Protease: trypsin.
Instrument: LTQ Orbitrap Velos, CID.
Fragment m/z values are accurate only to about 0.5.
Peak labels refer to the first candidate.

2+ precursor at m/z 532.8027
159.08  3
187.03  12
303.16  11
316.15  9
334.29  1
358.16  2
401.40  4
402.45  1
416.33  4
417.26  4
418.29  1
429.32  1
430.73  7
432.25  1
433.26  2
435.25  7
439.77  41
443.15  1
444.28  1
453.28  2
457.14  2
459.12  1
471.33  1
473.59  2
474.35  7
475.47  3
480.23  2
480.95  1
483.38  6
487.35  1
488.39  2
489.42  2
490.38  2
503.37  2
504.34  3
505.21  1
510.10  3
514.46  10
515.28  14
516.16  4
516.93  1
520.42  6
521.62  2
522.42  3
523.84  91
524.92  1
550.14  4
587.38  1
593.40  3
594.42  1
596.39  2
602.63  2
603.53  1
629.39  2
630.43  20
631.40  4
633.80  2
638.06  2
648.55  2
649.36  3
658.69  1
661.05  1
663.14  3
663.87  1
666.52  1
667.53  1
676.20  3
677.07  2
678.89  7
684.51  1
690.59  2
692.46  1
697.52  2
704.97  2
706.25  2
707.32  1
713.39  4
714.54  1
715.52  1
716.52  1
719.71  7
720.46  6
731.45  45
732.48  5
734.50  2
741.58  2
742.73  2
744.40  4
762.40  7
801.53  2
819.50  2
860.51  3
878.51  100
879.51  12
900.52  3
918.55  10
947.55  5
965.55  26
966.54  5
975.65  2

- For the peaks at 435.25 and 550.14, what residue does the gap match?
  Here the gap is 114.89, a match for aspartate (D) with its residue mass of 115.03.

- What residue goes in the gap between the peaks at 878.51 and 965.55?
  The spacing of 87.04 matches serine (S), whose residue mass is 87.03.

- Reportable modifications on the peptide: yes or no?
  No reportable modification.

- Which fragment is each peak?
  303.16 y3 +GVK; 416.33 y4 +I; 515.28 y5 +V; 630.43 y6 +D; 731.45 y7 +T; 878.51 y8 +F; 439.77 y8^2; 965.55 y9 +S; 483.38 y9^2; 187.03 b2 +VS; 435.25 b4 +FT; 550.14 b5 +D; 649.36 b6 +V; 762.40 b7 +I; 819.50 b8 +G; 918.55 b9 +V; 713.39 y7-H2O; 860.51 y8-H2O; 947.55 y9-H2O; 316.15 b3-H2O; 744.40 b7-H2O; 900.52 b9-H2O; 159.08 a2; 523.84 prec-H2O^2; 516.16 y5 isotope; 714.54 y7-H2O isotope; 732.48 y7 isotope; 879.51 y8 isotope; 966.54 y9 isotope

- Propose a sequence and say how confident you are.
  1. VSFTDVIGVK	high

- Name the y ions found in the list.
  y3, y4, y5, y6, y7, y8 and y9.

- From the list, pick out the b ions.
  b2, b4, b5, b6, b7, b8 and b9.

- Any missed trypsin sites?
  No site was missed.